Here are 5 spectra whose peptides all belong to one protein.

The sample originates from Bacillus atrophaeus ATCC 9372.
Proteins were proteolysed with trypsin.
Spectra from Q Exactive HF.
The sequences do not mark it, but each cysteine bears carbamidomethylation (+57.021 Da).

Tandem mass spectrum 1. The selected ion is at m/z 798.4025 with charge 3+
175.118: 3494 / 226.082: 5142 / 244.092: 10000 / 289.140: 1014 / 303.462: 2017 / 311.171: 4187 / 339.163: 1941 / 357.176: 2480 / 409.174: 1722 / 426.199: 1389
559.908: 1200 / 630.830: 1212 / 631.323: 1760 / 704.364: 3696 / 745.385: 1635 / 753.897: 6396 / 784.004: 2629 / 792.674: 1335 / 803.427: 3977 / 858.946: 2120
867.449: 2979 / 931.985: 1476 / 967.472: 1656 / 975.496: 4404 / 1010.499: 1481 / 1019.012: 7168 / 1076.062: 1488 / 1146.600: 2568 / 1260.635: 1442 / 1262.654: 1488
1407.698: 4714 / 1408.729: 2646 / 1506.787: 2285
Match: ENISSEQVVFNGEASKEEIKR
P(correct): 0.99
What each peak is: 244.09: b(2) | 1019.01: y(18) 2+ | 753.90: y(13) 2+ | 226.08: b(2)-H2O | 975.50: y(17) 2+ | 803.43: y(14) 2+ | 704.36: y(12) 2+ | 175.12: y(1) | 867.45: y(15) 2+ | 1146.60: y(10) | 357.18: b(3) | 1506.79: y(13) | 858.95: y(15)-NH3 2+ | 339.16: b(3)-H2O | 745.39: y(13)-NH3 2+ | 1010.50: y(18)-NH3 2+ | 931.99: y(16) 2+ | 1260.64: y(11) | 426.20: b(4)-H2O | 630.83: y(11) 2+

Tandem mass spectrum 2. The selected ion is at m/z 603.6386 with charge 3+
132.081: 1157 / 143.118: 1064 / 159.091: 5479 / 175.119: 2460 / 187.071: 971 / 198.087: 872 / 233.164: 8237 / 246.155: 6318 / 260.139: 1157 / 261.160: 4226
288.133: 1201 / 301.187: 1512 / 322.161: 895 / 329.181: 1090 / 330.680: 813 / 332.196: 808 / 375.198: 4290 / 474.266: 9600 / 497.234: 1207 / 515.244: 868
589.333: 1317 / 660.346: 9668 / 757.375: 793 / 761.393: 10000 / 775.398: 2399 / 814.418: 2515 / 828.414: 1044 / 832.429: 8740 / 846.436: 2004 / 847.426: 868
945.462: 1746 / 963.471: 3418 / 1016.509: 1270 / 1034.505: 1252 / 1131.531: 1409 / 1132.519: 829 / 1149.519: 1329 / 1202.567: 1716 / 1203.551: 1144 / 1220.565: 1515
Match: FLASGIADAMATWVEAR
P(correct): 0.99
What each peak is: 761.39: y(6) | 660.35: y(5) | 474.27: y(4) | 832.43: y(7) | 233.16: a(2) | 246.16: y(2) | 159.09: immonium W | 375.20: y(3) | 261.16: b(2) | 963.47: y(8) | 814.42: y(7)-H2O | 175.12: y(1) | 775.40: b(8) | 846.44: b(9) | 945.46: y(8)-H2O | 1202.57: y(11)-H2O | 1220.57: y(11) | 589.33: b(6) | 1034.51: y(9) | 288.13: TW internal | 260.14: TW-CO internal | 1203.55: y(11)-NH3 | 329.18: LASG internal | 187.07: AD internal | 322.16: y(5)-NH3 2+ | 332.20: b(3)

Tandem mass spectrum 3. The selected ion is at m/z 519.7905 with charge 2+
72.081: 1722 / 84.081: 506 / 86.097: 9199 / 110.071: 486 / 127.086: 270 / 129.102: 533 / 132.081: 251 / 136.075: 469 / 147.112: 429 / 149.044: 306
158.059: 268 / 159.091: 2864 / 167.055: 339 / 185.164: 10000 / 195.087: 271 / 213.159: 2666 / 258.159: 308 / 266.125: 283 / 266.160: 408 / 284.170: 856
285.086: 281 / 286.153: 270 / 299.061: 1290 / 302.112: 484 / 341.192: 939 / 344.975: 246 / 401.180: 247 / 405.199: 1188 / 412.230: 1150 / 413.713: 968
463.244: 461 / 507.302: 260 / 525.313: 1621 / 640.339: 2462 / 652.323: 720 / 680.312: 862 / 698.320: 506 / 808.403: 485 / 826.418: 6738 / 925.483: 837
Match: IVWDIAGHK
P(correct): 0.99
What each peak is: 185.16: a(2) | 86.10: immonium L/I | 826.42: y(7) | 159.09: immonium W | 213.16: b(2) | 640.34: y(6) | 72.08: immonium V | 525.31: y(5) | 405.20: y(7)-NH3 2+ | 412.23: y(4) | 413.71: y(7) 2+ | 341.19: y(3) | 284.17: y(2) | 925.48: y(8) | 129.10: y(1)-H2O | 84.08: immonium K-NH3 | 110.07: immonium H | 808.40: y(7)-H2O | 302.11: WD internal | 463.24: y(8) 2+ | 147.11: y(1) | 266.16: y(2)-H2O | 258.16: VW-CO internal | 266.13: AGH internal | 195.09: GH internal | 286.15: VW internal | 401.18: VWD internal

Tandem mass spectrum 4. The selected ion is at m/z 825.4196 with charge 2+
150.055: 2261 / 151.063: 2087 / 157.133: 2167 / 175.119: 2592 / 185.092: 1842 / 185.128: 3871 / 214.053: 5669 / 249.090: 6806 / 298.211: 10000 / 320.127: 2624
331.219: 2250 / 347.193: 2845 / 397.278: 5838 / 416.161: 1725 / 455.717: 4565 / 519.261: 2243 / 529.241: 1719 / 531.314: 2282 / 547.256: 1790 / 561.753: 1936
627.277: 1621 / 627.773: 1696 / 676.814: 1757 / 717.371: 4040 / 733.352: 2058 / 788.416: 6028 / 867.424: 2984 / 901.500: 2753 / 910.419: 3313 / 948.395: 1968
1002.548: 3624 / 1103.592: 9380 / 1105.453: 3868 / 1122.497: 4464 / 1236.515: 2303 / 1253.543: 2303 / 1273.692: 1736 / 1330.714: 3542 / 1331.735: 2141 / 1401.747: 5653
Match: TM(+15.99)AGGITTIAGEAIAEK
P(correct): 0.90
What each peak is: 1103.59: y(11) | 249.09: b(2) | 788.42: y(8) | 1401.75: y(15) | 717.37: y(7) | 185.13: IA internal | 1002.55: y(10) | 1330.71: y(14) | 347.19: y(3) | 901.50: y(9) | 320.13: b(3) | 531.31: y(5) | 519.26: a(6) | 157.13: IA-CO internal | 185.09: b(2)-CH4SO | 547.26: b(6) | 1273.69: y(13) | 416.16: b(5)-H2O | 529.24: b(6)-H2O

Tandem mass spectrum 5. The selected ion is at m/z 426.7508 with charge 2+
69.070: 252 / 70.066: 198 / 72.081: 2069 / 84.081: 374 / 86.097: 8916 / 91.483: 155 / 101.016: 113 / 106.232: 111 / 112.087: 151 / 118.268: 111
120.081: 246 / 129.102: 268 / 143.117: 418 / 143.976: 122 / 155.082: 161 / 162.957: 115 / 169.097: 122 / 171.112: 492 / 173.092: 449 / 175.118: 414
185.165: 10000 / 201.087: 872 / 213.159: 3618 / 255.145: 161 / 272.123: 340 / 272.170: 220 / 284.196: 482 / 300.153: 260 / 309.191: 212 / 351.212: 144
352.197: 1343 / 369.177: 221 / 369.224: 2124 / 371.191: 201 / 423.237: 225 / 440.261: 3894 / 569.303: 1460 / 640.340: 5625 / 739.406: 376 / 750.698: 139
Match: IVAEAPPR
P(correct): 0.99
What each peak is: 185.17: a(2) | 86.10: immonium L/I | 640.34: y(6) | 440.26: y(4) | 213.16: b(2) | 369.22: y(3) | 72.08: immonium V | 569.30: y(5) | 352.20: y(3)-NH3 | 201.09: AE internal | 171.11: VA internal | 284.20: b(3) | 173.09: AE-CO internal | 143.12: VA-CO internal | 175.12: y(1) | 739.41: y(7) | 272.12: AEA internal | 300.15: VAE internal | 423.24: y(4)-NH3 | 369.18: AEAP internal | 272.17: y(2) | 371.19: VAEA internal | 70.07: immonium P | 255.15: y(2)-NH3 | 112.09: immonium R-NH3 | 351.21: y(3)-H2O | 169.10: AP internal

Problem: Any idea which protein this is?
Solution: Glycerol dehydrogenase (gldA, A0ABM5LTC0).

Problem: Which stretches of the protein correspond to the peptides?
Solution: IVWDIAGHK (74-82), ENISSEQVVFNGEASKEEIKR (90-110), IVAEAPPR (191-198), FLASGIADAMATWVEAR (199-215), TMAGGITTIAGEAIAEK (224-240).

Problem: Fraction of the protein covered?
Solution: 18% coverage, from 72 of 403 residues.